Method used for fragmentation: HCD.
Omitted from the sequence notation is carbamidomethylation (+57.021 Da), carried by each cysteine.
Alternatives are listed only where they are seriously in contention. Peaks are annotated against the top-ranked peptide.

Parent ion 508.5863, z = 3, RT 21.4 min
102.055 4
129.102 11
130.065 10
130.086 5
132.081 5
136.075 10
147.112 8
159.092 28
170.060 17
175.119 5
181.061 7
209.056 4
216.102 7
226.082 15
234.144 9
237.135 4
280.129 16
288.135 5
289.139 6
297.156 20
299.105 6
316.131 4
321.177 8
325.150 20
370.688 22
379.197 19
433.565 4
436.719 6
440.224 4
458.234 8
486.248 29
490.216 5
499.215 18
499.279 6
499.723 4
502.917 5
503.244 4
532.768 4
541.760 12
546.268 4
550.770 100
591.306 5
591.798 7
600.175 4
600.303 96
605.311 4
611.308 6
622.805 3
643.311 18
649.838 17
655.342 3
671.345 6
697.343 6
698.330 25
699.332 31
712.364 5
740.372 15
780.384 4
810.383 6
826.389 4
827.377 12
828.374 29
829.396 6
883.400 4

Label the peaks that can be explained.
{"147.112": "y1 +K", "234.144": "y2 +S", "321.177": "y3 +S", "458.234": "y4 +H", "486.248": "y8 2+", "550.770": "y9 2+ +E", "600.303": "y10 2+ +V", "649.838": "y11 2+ +V", "226.082": "b2 +[Gln->pyro-Glu]-QN", "325.150": "b3 +V", "129.102": "y1-H2O", "130.086": "y1-NH3", "440.224": "y4-H2O", "541.760": "y9-H2O 2+", "209.056": "b2-NH3", "297.156": "a3", "102.055": "imm. E"}

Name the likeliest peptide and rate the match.
[Gln->pyro-Glu]-QNVVEVREEHSSK
Certainty: 0.99
Not ruled out: nothing close

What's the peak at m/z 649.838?
The identity of the m/z 649.838 peak is y11 2+: the last 11 residues (VVEVREEHSSK), charge 2+.

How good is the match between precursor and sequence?
Expected m/z 508.5865; deviation -0.3 ppm.

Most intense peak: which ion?
The signal at m/z 550.770 corresponds to y9 2+, namely the last 9 residues (EVREEHSSK), charge 2+.

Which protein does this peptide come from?
Semenogelin-1 (SEMG1, P04279), residues 221 to 233.